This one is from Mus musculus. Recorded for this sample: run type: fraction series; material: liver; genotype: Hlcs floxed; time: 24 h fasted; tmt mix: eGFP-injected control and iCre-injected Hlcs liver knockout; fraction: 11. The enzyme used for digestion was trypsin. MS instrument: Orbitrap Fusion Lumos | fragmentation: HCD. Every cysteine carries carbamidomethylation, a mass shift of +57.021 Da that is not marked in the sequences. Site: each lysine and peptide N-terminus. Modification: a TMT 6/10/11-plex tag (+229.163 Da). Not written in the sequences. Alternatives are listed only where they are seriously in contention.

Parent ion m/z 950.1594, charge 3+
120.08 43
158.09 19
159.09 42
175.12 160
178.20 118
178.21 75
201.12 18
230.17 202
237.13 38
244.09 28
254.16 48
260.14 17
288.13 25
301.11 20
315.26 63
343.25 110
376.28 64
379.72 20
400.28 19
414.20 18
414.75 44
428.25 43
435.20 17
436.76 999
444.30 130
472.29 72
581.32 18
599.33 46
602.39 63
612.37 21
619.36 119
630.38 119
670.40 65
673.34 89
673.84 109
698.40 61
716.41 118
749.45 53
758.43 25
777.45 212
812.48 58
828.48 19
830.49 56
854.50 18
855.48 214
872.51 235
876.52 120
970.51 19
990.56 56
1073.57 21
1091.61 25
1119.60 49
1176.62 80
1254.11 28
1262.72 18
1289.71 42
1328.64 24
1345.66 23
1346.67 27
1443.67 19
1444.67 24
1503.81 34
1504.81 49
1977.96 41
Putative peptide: LTWFVNEGLVDGWDDPRFPTVR
Estimated confidence: 99%
Next best: -
PTMs: only the fixed ones
Calculated mass: 2847.4547 Da
Precursor error: +0.6 ppm
Explained intensity: 84%
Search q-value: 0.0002
Taxon: Mus musculus
Neutral mass: 2847.456 Da
Order not shown by the fragments: V10-D11, G12-D15, P16-R17, P19-V21
Marked peaks:
- y7^2+, 436.76
- y7, 872.51
- y7-17, 855.48
- b4, 777.45
- cleaved tag, 230.17
- y1, 175.12
- b2, 444.30
- b5, 876.52
- b3, 630.38
- y5, 619.36
- b1, 343.25
- y11^2+ 13C, 673.84
- y11^2+, 673.34
- b8, 1176.62
- y4, 472.29
- a1, 315.26
- a3, 602.39
- internal PRFPTV, 698.40
- b6, 990.56
- a4, 749.45
- b7, 1119.60
- b11 13C, 1504.81
- internal PR, 254.16
- internal PRFPT, 599.33
- y7-17^2+, 428.25
- imm(F), 120.08
- imm(W), 159.09
- b9, 1289.71
- b11, 1503.81
- internal NE, 244.09
- y11 13C, 1346.67
- internal TW, 288.13
- y6-17, 758.43
- a7, 1091.61
- y11-17, 1328.64
- y12-17 13C, 1444.67
- y11, 1345.66
- b3-18, 612.37
- y6-17^2+, 379.72
- internal NEG, 301.11
- y8-17, 970.51
- y1-17, 158.09
- y12-17, 1443.67
- internal NEGL, 414.20
- internal TV, 201.12
- y7-18, 854.50
- internal TW-28, 260.14
- internal TWF, 435.20